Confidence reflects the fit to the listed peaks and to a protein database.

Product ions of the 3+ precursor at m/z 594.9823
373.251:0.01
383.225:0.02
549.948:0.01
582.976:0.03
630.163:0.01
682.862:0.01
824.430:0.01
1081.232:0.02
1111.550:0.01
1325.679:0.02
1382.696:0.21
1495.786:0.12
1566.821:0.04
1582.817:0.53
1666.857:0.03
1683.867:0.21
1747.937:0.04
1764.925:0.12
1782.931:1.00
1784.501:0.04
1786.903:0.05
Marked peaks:
* 383.23 = b4-H2O
* 1111.55 = y8
* 1325.68 = y9
* 1382.70 = y10
* 1495.79 = y11
* 1582.82 = y12
* 1683.87 = y13
* 1782.93 = parent
Likeliest peptide: VTSLGK[hydroxyisobutyryl]DWHRPC[Carbamidomethyl]LK
Reliability: uncertain, 40%
Other candidates: anything else [uncertain, 60%]

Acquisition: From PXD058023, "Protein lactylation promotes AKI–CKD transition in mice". Origin (species): Mus musculus. Experimental condition: material: kidney. Digestion of the proteins employed trypsin. Mass spectrometer used: timsTOF Pro. Fragment peaks have been charge-reduced to 1+ wherever their charge could be determined.